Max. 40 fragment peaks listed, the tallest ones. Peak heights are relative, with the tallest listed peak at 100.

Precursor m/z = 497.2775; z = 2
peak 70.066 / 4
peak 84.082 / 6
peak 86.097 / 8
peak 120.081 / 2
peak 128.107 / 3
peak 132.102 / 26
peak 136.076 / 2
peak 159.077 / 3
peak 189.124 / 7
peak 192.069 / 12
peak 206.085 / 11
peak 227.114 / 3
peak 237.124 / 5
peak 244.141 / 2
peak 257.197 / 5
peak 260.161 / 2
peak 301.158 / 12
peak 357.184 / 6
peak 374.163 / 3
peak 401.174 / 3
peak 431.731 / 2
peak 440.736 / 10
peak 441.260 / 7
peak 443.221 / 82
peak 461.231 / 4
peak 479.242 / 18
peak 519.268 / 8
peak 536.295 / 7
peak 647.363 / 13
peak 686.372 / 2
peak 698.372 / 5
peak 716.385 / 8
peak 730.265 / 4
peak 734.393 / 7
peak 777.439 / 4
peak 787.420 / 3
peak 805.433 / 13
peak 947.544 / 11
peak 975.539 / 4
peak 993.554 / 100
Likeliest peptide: SRFQKSAGL, probability 0.99
PTMs: none
Theoretical neutral mass: 992.5403 Da
Mass error: +0.1 ppm
Explained intensity: 49%
Backbone bonds with an ion: 6 of 8
Taxon: Homo sapiens
Order not fixed by the main ion series: S1-R2, F3-Q4
Peak annotations:
peak 70.066 / 4 (n/a)
peak 84.082 / 6 (Imm-K-17)
peak 86.097 / 8 (Imm-L/I)
peak 120.081 / 2 (Imm-F)
peak 128.107 / 3 (n/a)
peak 132.102 / 26 (y1)
peak 136.076 / 2 (n/a)
peak 159.077 / 3 (n/a)
peak 189.124 / 7 (y2)
peak 192.069 / 12 (n/a)
peak 206.085 / 11 (n/a)
peak 227.114 / 3 (b2-17)
peak 237.124 / 5 (n/a)
peak 244.141 / 2 (b2)
peak 257.197 / 5 (n/a)
peak 260.161 / 2 (y3)
peak 301.158 / 12 (n/a)
peak 357.184 / 6 (n/a)
peak 374.163 / 3 (n/a)
peak 401.174 / 3 (n/a)
peak 431.731 / 2 (b8^2)
peak 440.736 / 10 (n/a)
peak 441.260 / 7 (n/a)
peak 443.221 / 82 (n/a)
peak 461.231 / 4 (n/a)
peak 479.242 / 18 (n/a)
peak 519.268 / 8 (b4)
peak 536.295 / 7 (n/a)
peak 647.363 / 13 (b5)
peak 686.372 / 2 (n/a)
peak 698.372 / 5 (n/a)
peak 716.385 / 8 (b6-18)
peak 730.265 / 4 (n/a)
peak 734.393 / 7 (b6)
peak 777.439 / 4 (a7)
peak 787.420 / 3 (b7-18)
peak 805.433 / 13 (b7)
peak 947.544 / 11 (n/a)
peak 975.539 / 4 (n/a)
peak 993.554 / 100 (precursor)

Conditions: Organism(s): Homo sapiens. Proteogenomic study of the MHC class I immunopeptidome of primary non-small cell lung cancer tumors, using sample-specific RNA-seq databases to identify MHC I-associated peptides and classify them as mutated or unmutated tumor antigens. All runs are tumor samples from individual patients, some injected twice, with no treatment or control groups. Undigested sample; no protease applied. Instrument used: orbitrap.